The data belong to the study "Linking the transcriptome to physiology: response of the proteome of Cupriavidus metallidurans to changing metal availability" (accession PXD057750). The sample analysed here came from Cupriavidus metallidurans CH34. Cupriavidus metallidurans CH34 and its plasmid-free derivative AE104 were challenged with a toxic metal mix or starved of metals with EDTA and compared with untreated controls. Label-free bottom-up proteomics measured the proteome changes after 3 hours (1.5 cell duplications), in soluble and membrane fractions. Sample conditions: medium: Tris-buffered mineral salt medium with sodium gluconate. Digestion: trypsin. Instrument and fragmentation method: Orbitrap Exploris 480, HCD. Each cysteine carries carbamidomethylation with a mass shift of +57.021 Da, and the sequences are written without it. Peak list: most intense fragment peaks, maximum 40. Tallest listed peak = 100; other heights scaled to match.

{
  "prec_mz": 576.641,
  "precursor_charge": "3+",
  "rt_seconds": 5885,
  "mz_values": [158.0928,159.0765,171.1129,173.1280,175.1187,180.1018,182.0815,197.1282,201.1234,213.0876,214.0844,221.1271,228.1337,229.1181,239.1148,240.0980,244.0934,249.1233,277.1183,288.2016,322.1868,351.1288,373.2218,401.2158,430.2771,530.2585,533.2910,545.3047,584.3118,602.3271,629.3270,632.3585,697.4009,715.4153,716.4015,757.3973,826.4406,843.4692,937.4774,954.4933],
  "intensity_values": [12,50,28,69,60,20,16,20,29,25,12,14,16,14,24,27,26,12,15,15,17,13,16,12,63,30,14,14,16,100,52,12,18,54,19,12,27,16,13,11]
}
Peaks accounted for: 175.1187 [y1 +R], 430.2771 [y4 +GVV], 545.3047 [y5 +D], 602.3271 [y6 +G], 715.4153 [y7 +L], 843.4692 [y8 +Q], 171.1129 [b2 +GL], 401.2158 [b4 +T[-18.0106]F], 530.2585 [b5 +E], 629.3270 [b6 +V], 757.3973 [b7 +Q], 158.0928 [y1-NH3], 584.3118 [y6-H2O], 697.4009 [y7-H2O], 826.4406 [y8-NH3], 954.4933 [y9-NH3], 373.2218 [a4], 197.1282 [int LT[-18.0106]], 201.1234 [int EV-CO], 228.1337 [int VQ], 229.1181 [int EV], 249.1233 [int FE-CO], 277.1183 [int FE]
Best match: GLT[-18.0106]FEVQQQLGDGVVR [about even] or GLTFE[-18.0106]VQQQLGDGVVR [less likely]
Same sequence; the site is what is uncertain.
From protein: ATP synthase subunit beta (atpD, Q1LHL0)
Location: 44-59
Species: Cupriavidus metallidurans
Precursor neutral mass: 1726.901 Da